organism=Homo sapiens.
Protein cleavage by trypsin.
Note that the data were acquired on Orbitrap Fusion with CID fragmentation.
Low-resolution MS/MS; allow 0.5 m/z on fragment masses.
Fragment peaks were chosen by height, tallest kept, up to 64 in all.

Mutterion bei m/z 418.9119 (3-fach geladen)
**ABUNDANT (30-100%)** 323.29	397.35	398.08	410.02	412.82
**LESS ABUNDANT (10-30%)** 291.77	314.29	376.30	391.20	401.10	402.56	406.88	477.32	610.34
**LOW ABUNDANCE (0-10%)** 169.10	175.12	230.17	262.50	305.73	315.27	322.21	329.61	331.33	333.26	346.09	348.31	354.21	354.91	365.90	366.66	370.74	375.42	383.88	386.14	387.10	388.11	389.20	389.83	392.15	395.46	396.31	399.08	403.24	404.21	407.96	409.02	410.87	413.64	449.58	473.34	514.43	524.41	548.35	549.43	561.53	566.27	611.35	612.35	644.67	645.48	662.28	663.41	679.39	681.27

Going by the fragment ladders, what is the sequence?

Given a precursor m/z of 418.9119 and a charge of 3+, the neutral mass equals 1253.714 Da.

y ions in order from the C-terminus, measured from water plus a proton (19.018):
y1 376.30: +357.28 = K(+229.16)
y2 477.32: +101.02 = T
y3 548.35: +71.03 = A
y4 645.48: +97.13 = P
From the last y ion to the whole peptide (MH+): 609.24 = a gap of unknown composition

Here is the b series, read from the N-terminus and starting from a proton (1.007):
b 473.34: +472.33 = a gap that could be D + Q, or E + N, or G + W, or R + S, after taking off the terminal +229.16
b 610.34: +137.00 = H

These steps get as far as <472.33>HPATK[TMT6plex], leaving the gaps open.

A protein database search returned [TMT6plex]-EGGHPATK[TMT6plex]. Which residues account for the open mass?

[TMT6plex]-EGG accounts for the 472.33 gap (calc. 472.248).
Total: 1253.713 Da calculated, 1253.714 Da from the precursor.

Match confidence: 90%
Fragment matches: {"y1 +K[TMT6plex]": 376.30, "y2 +T": 477.32, "y3 +A": 548.35, "y4 +P": 645.48, "y4^2+": 323.29, "b3 +[TMT6plex]-EGG": 473.34, "b4 +H": 610.34, "b6^2+ +PA": 389.83, "y4-H2O^2+": 314.29, "b2-H2O": 398.08, "a2": 388.11, "parent-H2O^3+": 412.82, "b2-H2O 13C": 399.08, "b4 13C": 611.35}